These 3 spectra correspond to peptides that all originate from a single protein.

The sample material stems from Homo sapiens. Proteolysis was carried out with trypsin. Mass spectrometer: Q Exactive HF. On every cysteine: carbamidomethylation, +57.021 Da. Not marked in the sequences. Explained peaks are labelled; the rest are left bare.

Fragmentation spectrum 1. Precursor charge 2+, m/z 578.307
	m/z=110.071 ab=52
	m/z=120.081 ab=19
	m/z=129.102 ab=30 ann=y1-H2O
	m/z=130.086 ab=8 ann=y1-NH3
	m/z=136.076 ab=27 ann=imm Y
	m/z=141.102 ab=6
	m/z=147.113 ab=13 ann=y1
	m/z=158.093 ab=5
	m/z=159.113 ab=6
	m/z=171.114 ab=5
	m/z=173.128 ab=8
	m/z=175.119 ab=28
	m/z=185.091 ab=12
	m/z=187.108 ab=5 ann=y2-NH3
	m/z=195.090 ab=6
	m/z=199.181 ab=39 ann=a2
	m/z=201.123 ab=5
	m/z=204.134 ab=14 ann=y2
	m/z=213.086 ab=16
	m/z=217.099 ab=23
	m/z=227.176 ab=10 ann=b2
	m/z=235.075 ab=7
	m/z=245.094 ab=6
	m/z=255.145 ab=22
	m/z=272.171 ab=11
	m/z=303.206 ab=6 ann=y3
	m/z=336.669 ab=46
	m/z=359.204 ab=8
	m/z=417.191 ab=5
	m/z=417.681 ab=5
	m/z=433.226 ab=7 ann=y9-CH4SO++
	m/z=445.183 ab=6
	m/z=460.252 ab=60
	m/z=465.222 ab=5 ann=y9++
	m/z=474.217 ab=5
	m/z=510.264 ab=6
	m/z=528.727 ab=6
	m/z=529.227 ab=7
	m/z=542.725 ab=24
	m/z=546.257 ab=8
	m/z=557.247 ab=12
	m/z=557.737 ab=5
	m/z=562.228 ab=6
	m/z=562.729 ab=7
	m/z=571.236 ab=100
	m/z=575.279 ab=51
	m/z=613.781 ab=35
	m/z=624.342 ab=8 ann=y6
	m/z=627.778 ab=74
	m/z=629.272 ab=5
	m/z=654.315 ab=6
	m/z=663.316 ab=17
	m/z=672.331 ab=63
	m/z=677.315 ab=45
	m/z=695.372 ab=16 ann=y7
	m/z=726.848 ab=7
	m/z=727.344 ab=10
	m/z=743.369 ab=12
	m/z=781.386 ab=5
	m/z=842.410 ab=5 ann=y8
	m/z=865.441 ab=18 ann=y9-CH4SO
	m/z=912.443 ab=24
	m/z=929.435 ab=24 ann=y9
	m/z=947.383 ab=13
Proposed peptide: LLSM(+15.99)AYSAVGK
Estimated probability: 0.99

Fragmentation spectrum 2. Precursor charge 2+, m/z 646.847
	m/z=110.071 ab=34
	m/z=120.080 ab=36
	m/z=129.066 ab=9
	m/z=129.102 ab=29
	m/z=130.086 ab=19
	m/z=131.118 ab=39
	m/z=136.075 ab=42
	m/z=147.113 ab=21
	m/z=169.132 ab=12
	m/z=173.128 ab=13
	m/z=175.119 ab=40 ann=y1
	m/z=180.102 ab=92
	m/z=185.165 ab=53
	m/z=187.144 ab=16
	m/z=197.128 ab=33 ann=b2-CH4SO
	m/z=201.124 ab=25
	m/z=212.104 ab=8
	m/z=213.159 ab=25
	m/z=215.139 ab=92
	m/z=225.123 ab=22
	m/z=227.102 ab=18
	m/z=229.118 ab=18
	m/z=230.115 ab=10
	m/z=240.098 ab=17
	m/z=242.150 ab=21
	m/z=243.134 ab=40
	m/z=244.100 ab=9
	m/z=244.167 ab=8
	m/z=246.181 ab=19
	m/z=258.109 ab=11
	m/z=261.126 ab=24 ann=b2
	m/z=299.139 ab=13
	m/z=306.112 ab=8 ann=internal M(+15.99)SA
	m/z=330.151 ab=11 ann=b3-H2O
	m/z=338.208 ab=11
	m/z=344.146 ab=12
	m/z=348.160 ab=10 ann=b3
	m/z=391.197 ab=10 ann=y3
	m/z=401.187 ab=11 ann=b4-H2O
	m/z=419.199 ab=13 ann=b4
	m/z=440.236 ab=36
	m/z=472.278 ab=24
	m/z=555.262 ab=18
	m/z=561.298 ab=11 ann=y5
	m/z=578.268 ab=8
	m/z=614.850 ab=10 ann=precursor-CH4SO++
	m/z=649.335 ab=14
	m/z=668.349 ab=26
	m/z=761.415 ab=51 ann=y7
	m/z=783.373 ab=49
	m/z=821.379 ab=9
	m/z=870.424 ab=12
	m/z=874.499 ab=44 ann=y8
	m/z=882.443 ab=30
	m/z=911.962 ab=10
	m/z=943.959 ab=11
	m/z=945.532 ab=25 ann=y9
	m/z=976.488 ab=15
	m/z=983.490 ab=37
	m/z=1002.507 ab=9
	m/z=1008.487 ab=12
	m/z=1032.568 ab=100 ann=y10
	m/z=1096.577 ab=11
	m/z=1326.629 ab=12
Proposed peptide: LM(+15.99)SALLSGLTDR
Estimated probability: 0.99

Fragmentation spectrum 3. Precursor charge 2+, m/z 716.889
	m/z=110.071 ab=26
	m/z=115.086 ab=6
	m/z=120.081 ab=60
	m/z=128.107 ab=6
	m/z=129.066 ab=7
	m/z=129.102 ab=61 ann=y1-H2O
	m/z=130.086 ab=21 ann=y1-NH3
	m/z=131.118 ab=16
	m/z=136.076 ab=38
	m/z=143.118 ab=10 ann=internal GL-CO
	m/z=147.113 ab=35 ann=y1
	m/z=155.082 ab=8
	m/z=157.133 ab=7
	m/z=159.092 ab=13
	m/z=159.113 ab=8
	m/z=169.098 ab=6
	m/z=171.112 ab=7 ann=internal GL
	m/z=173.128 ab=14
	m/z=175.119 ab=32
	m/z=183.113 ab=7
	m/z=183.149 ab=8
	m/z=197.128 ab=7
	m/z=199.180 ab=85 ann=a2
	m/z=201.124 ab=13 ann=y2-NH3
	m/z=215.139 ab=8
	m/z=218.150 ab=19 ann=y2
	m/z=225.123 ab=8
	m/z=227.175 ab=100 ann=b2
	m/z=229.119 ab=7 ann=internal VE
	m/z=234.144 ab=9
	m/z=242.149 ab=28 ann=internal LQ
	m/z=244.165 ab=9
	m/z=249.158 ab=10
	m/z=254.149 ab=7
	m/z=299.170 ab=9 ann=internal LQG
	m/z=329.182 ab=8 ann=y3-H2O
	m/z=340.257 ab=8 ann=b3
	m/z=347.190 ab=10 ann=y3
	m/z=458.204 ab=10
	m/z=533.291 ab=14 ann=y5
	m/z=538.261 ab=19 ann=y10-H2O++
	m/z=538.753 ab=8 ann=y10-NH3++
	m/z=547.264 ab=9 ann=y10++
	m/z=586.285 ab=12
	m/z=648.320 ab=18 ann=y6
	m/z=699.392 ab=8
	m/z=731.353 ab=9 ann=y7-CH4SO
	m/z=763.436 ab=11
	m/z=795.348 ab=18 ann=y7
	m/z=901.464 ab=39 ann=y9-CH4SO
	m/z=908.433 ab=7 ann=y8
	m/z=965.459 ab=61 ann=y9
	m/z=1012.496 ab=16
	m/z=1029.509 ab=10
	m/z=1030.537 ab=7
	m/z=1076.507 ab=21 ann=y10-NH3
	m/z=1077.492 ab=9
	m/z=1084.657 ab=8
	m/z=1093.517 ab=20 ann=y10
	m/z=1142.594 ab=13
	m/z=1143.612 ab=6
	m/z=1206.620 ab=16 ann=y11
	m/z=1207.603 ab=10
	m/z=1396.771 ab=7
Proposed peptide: LLLQGLM(+15.99)DSVEAK
Estimated probability: 0.99

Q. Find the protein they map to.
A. Proteasome adapter and scaffold protein ECM29 (ECPAS, Q5VYK3).